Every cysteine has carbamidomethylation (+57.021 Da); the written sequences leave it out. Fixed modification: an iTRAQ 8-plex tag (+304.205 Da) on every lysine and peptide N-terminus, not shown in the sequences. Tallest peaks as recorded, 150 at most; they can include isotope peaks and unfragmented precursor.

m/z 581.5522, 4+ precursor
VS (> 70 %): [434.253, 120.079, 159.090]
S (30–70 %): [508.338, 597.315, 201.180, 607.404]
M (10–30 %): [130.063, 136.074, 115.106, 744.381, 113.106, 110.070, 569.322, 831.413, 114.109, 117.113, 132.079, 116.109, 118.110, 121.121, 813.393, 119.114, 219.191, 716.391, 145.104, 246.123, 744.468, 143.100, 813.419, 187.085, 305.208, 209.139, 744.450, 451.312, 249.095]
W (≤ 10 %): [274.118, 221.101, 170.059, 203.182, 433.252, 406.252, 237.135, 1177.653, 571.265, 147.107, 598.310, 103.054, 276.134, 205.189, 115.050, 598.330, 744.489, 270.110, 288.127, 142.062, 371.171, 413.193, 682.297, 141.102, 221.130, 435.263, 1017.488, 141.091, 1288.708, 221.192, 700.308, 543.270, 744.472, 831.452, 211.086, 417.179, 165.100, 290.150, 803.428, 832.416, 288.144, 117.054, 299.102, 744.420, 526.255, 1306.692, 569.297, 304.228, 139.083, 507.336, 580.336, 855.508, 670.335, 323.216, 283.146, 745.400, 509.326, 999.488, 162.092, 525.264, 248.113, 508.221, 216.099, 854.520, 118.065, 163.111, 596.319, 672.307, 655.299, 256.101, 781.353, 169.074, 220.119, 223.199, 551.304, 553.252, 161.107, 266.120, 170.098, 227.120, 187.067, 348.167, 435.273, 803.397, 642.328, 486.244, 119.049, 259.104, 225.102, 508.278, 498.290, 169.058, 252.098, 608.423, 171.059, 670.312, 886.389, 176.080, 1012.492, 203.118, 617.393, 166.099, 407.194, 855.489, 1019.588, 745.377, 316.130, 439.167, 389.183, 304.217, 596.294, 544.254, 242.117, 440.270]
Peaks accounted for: immonium H at 110.070; reporter ion at 113.106; reporter ion at 114.109; reporter ion at 115.106; reporter ion at 116.109; reporter ion at 117.113; reporter ion at 118.110; reporter ion at 119.114; reporter ion at 121.121; immonium Y at 136.074; immonium W at 159.090; internal-HV-CO at 209.139; internal-HV at 237.135; internal-SW-CO at 246.123; internal-QH at 266.120; internal-SW at 274.118; internal-FQ at 276.134; tag ion at 305.208; a1 at 406.252; internal-FQH at 413.193; b1 at 434.253; y1 at 451.312; y2 at 508.338; a2 at 569.322; b2 at 597.315; y3 at 607.404; a3 at 716.391; b3 at 744.381; y4 at 744.468; b4-H2O at 813.393; b4 at 831.413; b4 iso1 at 832.416; y5-NH3 at 855.489; b5-H2O at 999.488; b5 at 1017.488; y6 at 1019.588; y8 at 1177.653; y9 at 1306.692
Best match: EYFSWEGTFQHVGK
Probability: 0.99
Alternatives: none close
PTMs: only the fixed ones | Chemical formula: C95[13C]14H155N25[15N]2O29 | Backbone bonds with an ion: 11 of 13 | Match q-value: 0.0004 | Protein: Elongation factor 1-gamma (Eef1g, Q9D8N0)

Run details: The sample under study is from Mus musculus. Sample conditions: material: cultured fibroblast cells; time: 24 h treatment; medium: DMEM with 10% fetal bovine serum; mixed in run: normal NIH-3T3 and Ras-transformed NIH-3T3 cells treated with vehicle (DMSO), geldanamycin, PU-H71 or pochoxime A. Enzymatic digestion was performed using trypsin. The instrument used was TripleTOF 5600.